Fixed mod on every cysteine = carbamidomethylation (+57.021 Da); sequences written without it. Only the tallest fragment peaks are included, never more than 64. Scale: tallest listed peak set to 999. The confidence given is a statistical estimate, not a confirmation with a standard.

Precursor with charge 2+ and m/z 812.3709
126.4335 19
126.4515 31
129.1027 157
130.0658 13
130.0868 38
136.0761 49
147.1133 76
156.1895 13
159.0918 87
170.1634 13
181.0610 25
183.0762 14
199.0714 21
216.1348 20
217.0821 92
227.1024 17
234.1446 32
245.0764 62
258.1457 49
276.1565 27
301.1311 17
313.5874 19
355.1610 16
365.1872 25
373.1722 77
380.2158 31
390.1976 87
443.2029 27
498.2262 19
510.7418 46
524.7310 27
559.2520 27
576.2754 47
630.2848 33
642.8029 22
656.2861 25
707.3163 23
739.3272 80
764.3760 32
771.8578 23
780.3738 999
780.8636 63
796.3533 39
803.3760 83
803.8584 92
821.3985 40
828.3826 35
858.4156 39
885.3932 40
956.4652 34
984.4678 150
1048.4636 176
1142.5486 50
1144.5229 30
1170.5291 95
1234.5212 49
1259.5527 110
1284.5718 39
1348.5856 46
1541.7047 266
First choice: RGM[Oxidation]HSATAGYWNEK - 99%
Modifications: oxidation on M3
Chemical formula: C69H102N22O22S
From protein: Dynein light chain (SMACR_06309, A0A8S9A3J0)
Location: 75-88
Protein's organism: Sordaria macrospora
Observed mass: 1622.727 Da
Peak identities:
129.1027	y1-H2O
130.0868	y1-NH3
136.0761	immonium Y
147.1133	y1
159.0918	immonium W
258.1457	y2-H2O
276.1565	y2
373.1722	y3-NH3
390.1976	y3
443.2029	b9^2+
498.2262	b4
524.7310	b10^2+
559.2520	y4-NH3
576.2754	y4
656.2861	b6
739.3272	y5
764.3760	b8-CH4SO
780.3738	precursor-CH4SO^2+
796.3533	y6
803.3760	precursor-H2O^2+
803.8584	precursor-NH3^2+
821.3985	b9-CH4SO
828.3826	b8
885.3932	b9
984.4678	b10-CH4SO
1048.4636	b10
1234.5212	b11
1348.5856	b12

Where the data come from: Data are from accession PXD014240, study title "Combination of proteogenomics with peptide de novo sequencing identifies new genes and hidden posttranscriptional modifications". organism=Sordaria macrospora. Recorded for this sample: strain: R19027 (wild type); genotype: wild type; genome: PRJNA391581; material: mycelium; time: 7 days; medium: BMM liquid medium; method: trypsin digestion, pH 8. Protease used: trypsin.